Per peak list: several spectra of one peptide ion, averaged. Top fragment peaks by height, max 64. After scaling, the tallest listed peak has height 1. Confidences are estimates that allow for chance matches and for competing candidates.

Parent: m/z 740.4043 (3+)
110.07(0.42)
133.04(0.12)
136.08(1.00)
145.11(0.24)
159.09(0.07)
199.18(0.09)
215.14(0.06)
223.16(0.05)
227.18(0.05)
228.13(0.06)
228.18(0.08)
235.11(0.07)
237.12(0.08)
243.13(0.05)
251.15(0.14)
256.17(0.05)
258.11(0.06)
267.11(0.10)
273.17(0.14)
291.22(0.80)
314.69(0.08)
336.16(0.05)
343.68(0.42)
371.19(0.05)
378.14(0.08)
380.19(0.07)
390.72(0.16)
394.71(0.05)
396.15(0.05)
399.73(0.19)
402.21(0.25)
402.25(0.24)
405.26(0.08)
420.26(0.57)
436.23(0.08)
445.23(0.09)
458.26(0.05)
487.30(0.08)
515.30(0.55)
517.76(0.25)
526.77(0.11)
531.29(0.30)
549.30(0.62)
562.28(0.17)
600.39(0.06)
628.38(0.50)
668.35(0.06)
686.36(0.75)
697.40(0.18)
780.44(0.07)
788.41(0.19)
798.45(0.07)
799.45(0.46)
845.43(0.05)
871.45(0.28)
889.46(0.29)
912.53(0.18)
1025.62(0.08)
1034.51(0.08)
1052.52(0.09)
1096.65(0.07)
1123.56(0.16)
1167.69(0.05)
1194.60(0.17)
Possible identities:
#1 [+144.1021]-QELLC[+57.0215]TYAALILHEEK[+144.1021], probability 0.99
Molecular formula: C94[13C]6H163N23[15N]2O29S
Calculated monoisotopic mass: 2218.1911 Da
Fragment annotation: 110.07 is immonium H, 133.04 is immonium C(cam), 136.08 is immonium Y, 145.11 is intact tag, 199.18 is internal LL-28, 215.14 is internal EL-28, 223.16 is internal LH-28, 227.18 is internal LL, 235.11 is internal YA, 243.13 is internal EL, 251.15 is internal LH, 256.17 is internal AAL, 267.11 is internal HE, 273.17 is b1, 291.22 is y1, 336.16 is internal TYA, 343.68 is y4^2, 378.14 is internal HEE-18, 380.19 is internal LHE, 396.15 is internal HEE, 402.21 is b2, 402.25 is y2-18, 420.26 is y2, 487.30 is a3, 515.30 is b3, 531.29 is y3-18, 549.30 is y3, 600.39 is a4, 628.38 is b4, 668.35 is y4-18, 686.36 is y4, 788.41 is b5, 799.45 is y5, 871.45 is b6-18, 889.46 is b6, 912.53 is y6, 1025.62 is y7, 1034.51 is b7-18, 1052.52 is b7, 1096.65 is y8, 1123.56 is b8, 1167.69 is y9, 1194.60 is b9

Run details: organism=Plasmodium falciparum. Spectra were acquired by HCD fragmentation.